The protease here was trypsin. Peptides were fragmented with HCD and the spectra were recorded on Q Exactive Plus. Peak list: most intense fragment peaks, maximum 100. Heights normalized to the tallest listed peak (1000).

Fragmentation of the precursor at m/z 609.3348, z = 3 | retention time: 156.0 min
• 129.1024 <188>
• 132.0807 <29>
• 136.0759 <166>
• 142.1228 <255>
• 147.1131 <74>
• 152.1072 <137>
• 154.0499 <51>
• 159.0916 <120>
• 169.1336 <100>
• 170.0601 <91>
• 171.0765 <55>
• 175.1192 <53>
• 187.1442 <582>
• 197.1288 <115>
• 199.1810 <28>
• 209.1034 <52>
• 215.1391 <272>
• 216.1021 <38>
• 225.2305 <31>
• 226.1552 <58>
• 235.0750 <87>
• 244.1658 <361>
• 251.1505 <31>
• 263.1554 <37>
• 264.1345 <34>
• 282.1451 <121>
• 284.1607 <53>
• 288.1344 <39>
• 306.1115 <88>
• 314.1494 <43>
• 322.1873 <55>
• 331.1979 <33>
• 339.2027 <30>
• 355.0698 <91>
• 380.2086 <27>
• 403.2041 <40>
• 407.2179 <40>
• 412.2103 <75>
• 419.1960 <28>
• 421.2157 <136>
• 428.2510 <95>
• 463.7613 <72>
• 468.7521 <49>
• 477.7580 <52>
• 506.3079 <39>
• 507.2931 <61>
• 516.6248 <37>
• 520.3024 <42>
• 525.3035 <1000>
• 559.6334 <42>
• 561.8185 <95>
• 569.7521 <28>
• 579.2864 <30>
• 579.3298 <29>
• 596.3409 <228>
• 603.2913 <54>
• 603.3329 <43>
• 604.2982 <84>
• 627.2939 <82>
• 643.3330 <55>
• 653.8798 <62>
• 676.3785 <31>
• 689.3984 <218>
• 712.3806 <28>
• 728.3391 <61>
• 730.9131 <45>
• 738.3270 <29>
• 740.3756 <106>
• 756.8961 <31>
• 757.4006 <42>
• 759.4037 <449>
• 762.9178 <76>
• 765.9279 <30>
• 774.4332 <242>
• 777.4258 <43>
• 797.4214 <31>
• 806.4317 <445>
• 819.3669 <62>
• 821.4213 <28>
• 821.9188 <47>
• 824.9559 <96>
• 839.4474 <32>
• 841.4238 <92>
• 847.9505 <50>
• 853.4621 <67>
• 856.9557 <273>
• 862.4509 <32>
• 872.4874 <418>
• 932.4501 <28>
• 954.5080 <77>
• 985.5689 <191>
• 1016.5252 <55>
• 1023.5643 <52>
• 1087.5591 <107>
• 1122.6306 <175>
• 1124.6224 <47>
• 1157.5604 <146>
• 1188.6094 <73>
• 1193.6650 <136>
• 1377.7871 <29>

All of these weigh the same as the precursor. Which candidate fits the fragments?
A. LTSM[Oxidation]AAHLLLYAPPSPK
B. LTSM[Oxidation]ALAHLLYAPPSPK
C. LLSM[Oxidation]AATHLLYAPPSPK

The answer is LTSM[Oxidation]ALAHLLYAPPSPK, option B. The b and y ions that match come to 23 for A, 25 for B and 19 for C.

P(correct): 99%
Annotated peaks: 129.10 is y1-H2O; 136.08 is imm(Y); 147.11 is y1; 187.14 is a2; 197.13 is b2-H2O; 209.10 is AH internal; 215.14 is b2; 226.16 is y2-H2O; 235.08 is SM[Oxidation] internal; 244.17 is y2; 251.15 is HL internal; 263.16 is y5++; 264.13 is PPS-H2O internal; 282.15 is PPS internal; 284.16 is b3-H2O; 306.11 is SM[Oxidation]A internal; 322.19 is LAH internal; 331.20 is y3; 380.21 is y7++; 403.20 is M[Oxidation]ALA internal; 412.21 is b8-H2O++; 419.20 is SM[Oxidation]AL internal; 421.22 is b8++; 428.25 is y4; 468.75 is b9-H2O++; 477.76 is b9++; 507.29 is y5-H2O; 525.30 is y5; 561.82 is y10++; 596.34 is y6; 603.33 is precursor-H2O+++; 653.88 is y12++; 689.40 is y13++; 730.91 is y14-CH4SO++; 759.40 is y7; 762.92 is y14++; 774.43 is y15-CH4SO++; 777.43 is b8-CH4SO; 797.42 is y15-H2O++; 806.43 is y15++; 824.96 is y16-CH4SO++; 841.42 is b8; 847.95 is y16-H2O++; 856.96 is y16++; 872.49 is y8; 954.51 is b9; 985.57 is y9; 1122.63 is y10; 1193.67 is y11; 1377.79 is y13